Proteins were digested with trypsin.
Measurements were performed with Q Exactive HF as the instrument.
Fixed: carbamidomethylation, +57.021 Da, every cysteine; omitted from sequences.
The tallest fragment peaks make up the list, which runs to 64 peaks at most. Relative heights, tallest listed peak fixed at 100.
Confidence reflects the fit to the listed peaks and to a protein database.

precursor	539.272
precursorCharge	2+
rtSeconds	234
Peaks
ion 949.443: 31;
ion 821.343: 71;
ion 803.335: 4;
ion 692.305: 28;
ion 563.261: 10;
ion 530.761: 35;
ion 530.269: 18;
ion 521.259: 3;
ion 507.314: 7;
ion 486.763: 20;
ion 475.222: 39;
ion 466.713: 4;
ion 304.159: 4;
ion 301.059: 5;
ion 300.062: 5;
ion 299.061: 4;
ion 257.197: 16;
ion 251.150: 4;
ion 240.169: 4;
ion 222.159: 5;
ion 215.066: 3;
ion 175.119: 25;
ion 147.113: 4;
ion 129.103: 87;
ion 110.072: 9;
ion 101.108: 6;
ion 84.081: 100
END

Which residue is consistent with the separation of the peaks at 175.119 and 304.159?
Difference 129.040, in line with glutamate (E) (residue mass 129.043).

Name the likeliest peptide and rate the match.
* KKEECVER (99%)

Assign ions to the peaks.
imm K-NH3 84.081
a1 101.108
y1 175.119
b2-NH3 240.169
b2 257.197
y2 304.159
y7-NH3 2+ 466.713
y7 2+ 475.222
parent-H2O 2+ 530.269
parent-NH3 2+ 530.761
y4 563.261
y5 692.305
y6-H2O 803.335
y6 821.343
y7 949.443

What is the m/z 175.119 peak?
m/z 175.119 is y1: the last residue (R), charge 1+.

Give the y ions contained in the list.
y1, y2, y4, y5, y6 and y7.

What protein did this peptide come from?
Dolichyl-diphosphooligosaccharide--protein glycosyltransferase subunit 1 (100116460, A0A7M7J4Z7), residues 588 to 595.

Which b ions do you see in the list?
b2.